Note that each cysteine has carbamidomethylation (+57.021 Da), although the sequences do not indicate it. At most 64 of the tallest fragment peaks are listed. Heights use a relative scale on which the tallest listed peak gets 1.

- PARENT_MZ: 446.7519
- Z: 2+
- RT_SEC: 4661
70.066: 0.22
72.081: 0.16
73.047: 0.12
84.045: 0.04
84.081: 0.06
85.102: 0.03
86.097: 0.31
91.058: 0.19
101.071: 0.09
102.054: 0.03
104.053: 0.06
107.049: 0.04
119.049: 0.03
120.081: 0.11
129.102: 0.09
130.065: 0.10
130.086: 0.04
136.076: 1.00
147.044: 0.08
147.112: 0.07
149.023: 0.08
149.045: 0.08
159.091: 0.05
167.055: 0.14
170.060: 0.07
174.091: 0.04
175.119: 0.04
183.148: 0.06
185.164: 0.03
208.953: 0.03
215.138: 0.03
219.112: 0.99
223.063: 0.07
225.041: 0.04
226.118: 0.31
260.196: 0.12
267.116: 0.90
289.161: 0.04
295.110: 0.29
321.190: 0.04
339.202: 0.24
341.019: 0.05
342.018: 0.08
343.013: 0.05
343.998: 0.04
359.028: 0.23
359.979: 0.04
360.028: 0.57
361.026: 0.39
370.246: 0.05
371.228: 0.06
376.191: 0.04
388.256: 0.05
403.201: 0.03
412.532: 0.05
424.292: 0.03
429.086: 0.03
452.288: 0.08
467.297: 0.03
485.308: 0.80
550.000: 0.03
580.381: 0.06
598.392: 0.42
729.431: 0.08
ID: YMLPQLK
Match probability: 0.99
Theoretical neutral mass: 891.4888 Da | Precursor mass error: +0.5 ppm | Share of listed intensity explained: 55% | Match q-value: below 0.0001 | From protein: PTS system lichenan-specific transporter subunit IIB (BATR1942_17250, A0ABN3ZEJ8) | Position in protein: 59-65 | Neutral mass: 891.489 Da
Ion assignments: 136.076 -> imm Y | 267.116 -> a2 | 485.308 -> y4 | 598.392 -> y5 | 226.118 -> PQ internal | 86.097 -> imm L/I | 295.110 -> b2 | 339.202 -> LPQ internal | 70.066 -> imm P | 260.196 -> y2 | 129.102 -> y1-H2O | 101.071 -> imm Q | 729.431 -> y6 | 452.288 -> LPQL internal | 147.112 -> y1 | 84.081 -> imm K-NH3 | 371.228 -> y3-NH3 | 104.053 -> imm M | 370.246 -> y3-H2O | 388.256 -> y3 | 130.086 -> y1-NH3 | 84.045 -> imm Q-NH3 | 467.297 -> y4-H2O

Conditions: Sample origin: Bacillus atrophaeus ATCC 9372. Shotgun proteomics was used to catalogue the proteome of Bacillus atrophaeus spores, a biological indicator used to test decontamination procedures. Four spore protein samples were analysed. Recorded for this sample: strain: ATCC 9372; material: spores; extract: SDS-PAGE single band, trypsin digest. The digesting enzyme was trypsin. Instrument of acquisition: Q Exactive HF.